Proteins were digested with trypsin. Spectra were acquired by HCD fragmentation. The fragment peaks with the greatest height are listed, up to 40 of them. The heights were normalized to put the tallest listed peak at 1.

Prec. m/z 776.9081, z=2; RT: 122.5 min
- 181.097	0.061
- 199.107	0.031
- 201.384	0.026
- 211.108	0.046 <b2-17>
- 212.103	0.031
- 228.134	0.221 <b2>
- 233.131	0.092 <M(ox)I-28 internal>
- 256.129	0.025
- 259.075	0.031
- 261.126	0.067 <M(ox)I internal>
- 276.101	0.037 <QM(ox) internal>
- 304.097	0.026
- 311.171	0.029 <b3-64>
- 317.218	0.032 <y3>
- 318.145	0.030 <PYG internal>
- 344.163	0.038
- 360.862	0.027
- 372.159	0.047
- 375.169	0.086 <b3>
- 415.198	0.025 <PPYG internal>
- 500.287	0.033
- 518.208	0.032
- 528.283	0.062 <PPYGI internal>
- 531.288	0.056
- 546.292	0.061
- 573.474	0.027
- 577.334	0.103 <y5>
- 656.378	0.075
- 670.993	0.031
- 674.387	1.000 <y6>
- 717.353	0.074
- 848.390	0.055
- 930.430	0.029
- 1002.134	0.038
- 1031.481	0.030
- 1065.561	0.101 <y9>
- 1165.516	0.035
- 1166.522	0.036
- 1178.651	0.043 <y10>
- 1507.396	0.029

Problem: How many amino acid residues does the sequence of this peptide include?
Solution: Length: 13 residues.

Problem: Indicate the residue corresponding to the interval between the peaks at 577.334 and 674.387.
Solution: Difference 97.053, in line with proline (P) (residue mass 97.053).

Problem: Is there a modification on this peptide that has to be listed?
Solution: Yes. Modification(s): oxidation on M3.

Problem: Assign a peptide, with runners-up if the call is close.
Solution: {"VQM(ox)IYIDPPYGIK": 0.99}
Likely interfering peptide: M(ox)PSAVGYQPTLSTEMGELQDR (3+), giving y4 531.29, y6 717.35, y7 848.39, y10 1165.52